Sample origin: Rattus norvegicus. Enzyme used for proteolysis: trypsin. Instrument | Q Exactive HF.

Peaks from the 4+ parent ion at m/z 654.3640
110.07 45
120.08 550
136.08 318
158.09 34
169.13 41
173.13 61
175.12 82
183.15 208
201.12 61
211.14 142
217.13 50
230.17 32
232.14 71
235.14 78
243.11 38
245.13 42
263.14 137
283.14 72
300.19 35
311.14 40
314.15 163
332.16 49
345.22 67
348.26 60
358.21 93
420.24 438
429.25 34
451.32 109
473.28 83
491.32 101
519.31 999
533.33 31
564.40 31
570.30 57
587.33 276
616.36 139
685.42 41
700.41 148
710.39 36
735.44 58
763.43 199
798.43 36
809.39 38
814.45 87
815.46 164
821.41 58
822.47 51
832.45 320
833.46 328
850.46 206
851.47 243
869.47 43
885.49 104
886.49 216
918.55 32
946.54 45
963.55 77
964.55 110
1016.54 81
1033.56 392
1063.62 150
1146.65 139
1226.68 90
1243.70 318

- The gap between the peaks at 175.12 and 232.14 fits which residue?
  Subtraction gives 57.02, which matches the residue mass of glycine (G) (57.02).

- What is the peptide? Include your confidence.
  1. [TMTpro]-DVPFSIVYFPLFANLNQLGR (99%)

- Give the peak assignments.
  519.31 b2; 120.08 Imm-F; 420.24 b1; 833.46 b5-H2O isotope; 832.45 b5-H2O; 136.08 Imm-Y; 587.33 y5; 183.15 int. PL-CO; 850.46 b5; 763.43 b4; 700.41 y6; 211.14 int. PL; 616.36 b3; 263.14 int. VY; 885.49 y8; 491.32 a2; 358.21 int. FPL; 814.45 y7; 175.12 y1; 235.14 int. VY-CO; 963.55 b6; 283.14 int. YF-CO; 232.14 y2; 345.22 y3; 173.13 int. SI-CO; 201.12 int. SI; 735.44 a4; 570.30 y5-NH3; 822.47 a5; 217.13 int. PF-CO; 245.13 int. PF; 311.14 int. YF; 243.11 int. NQ; 300.19 int. SIV; 429.25 int. PLFA; 158.09 y1-NH3

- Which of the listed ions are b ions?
  b1, b2, b3, b4, b5 and b6.